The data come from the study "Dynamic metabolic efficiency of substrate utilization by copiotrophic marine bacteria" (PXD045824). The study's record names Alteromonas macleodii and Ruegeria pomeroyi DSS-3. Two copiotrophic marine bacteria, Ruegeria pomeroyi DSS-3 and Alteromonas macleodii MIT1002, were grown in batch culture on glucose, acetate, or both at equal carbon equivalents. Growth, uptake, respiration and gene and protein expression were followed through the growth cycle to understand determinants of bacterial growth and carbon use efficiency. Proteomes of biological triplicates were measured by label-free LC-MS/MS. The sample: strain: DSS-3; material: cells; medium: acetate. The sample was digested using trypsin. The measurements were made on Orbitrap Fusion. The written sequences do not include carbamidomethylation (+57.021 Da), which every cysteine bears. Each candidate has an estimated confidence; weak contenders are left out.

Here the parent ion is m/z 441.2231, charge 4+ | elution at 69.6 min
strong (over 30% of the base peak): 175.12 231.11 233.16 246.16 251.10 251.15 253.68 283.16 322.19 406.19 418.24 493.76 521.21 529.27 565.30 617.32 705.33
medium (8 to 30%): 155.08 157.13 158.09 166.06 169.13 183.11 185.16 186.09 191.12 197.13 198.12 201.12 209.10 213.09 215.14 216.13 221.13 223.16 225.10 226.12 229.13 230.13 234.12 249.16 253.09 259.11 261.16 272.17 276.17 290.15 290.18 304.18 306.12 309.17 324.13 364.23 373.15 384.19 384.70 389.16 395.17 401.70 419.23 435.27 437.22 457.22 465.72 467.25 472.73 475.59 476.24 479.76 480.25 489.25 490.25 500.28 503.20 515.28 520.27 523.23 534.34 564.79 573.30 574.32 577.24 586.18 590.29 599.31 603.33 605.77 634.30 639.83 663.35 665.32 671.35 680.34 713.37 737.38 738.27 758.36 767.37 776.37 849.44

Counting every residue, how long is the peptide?
16 residues long.

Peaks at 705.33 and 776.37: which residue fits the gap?
The observed gap, 71.04, agrees with the residue mass of alanine (A), 71.04.

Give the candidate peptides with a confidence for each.
ALHLVEADHAALDCAR 99%

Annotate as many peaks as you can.
a2 at 157.13; y1-NH3 at 158.09; y1 at 175.12; y2-NH3 at 229.13; y2 at 246.16; b3-H2O at 304.18; b3 at 322.19; int(ADH) at 324.13; int(LHL) at 364.23; y3-NH3 at 389.16; int(ADHA) at 395.17; y3 at 406.19; b4 at 435.27; y8++ at 457.22; b9++ at 493.76; b10-H2O++ at 520.27; y4 at 521.21; b10++ at 529.27; b5 at 534.34; b11++ at 564.79; y11-H2O++ at 605.77; y5 at 634.30; y6 at 705.33; y7-H2O at 758.36; y7 at 776.37; b8 at 849.44

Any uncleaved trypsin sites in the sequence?
No missed sites.

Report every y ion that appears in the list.
y1, y2, y3, y4, y5, y6, y7 and y8.

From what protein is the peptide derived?
Methyltransferase, putative (SPO3655, Q5LMA8, Ruegeria pomeroyi), residues 205 to 220.

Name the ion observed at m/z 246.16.
Ion y2 is the peak at m/z 246.16: the last 2 residues (AR), charge 1+.